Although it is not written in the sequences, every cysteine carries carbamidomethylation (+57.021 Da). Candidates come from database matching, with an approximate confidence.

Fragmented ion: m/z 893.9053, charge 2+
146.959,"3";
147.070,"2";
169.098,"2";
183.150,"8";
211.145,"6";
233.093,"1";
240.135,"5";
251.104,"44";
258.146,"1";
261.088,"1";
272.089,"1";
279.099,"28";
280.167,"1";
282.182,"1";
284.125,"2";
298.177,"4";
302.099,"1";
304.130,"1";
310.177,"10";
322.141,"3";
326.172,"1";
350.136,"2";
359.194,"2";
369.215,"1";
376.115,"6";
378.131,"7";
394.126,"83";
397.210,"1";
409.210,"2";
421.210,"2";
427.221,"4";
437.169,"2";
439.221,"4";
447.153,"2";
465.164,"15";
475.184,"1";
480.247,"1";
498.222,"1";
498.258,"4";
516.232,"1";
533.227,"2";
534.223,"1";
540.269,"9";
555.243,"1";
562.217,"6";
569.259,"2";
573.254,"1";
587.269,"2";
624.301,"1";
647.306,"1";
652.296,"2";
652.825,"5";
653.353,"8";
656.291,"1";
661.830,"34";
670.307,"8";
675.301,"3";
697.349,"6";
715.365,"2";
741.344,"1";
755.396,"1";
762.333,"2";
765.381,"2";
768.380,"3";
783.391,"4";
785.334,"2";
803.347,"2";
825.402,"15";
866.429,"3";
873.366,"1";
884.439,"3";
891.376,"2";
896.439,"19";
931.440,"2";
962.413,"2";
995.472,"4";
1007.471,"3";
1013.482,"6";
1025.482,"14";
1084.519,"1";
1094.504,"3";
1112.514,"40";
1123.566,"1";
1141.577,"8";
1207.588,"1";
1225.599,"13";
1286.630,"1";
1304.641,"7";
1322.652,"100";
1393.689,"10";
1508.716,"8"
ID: DYDAPLSEAGDLTEKY - 99%
Modifications: none; Chemical formula: C78H115N17O31; Calculated mass: 1785.7945 Da; Error: +0.9 ppm; Explained intensity: 86%; Bond coverage: 13 of 15; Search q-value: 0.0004; Source protein: Beta-galactosidase (GLB1, P16278); Protein's organism: Homo sapiens; Neutral mass: 1785.796 Da; Residues the ladder does not order: D1-Y2, K15-Y16
Fragment assignments:
169.098 → internal AP
183.150 → internal PL-CO
211.145 → internal PL
240.135 → internal EK-H2O
251.104 → a2
258.146 → internal EK
261.088 → b2-H2O
279.099 → b2
280.167 → internal PLS-H2O
282.182 → internal APL
284.125 → internal DAP
298.177 → internal PLS
310.177 → y2
350.136 → internal YDA
359.194 → internal TEK
369.215 → internal APLS
376.115 → b3-H2O
394.126 → b3
397.210 → internal DAPL
421.210 → y3-H2O
427.221 → internal PLSE
437.169 → a4
439.221 → y3
447.153 → b4-H2O
465.164 → b4
498.258 → internal PLSEA
534.223 → a5
540.269 → y4
562.217 → b5
647.306 → a6
652.825 → y12-H2O++
653.353 → y5
661.830 → y12++
675.301 → b6
697.349 → y13++
762.333 → b7
768.380 → y6
825.402 → y7
873.366 → b8-H2O
891.376 → b8
896.439 → y8
962.413 → b9
1007.471 → y9-H2O
1025.482 → y9
1094.504 → y10-H2O
1112.514 → y10
1207.588 → y11-H2O
1225.599 → y11
1304.641 → y12-H2O
1322.652 → y12
1393.689 → y13
1508.716 → y14

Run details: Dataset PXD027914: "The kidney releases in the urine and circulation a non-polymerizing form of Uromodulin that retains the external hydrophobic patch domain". Material from Homo sapiens was analysed. Experimental condition: method: Orbitrap Fusion Lumos, chymotrypsin digest, EThcD. Proteins were digested with chymotrypsin. The spectra were recorded with HCD fragmentation.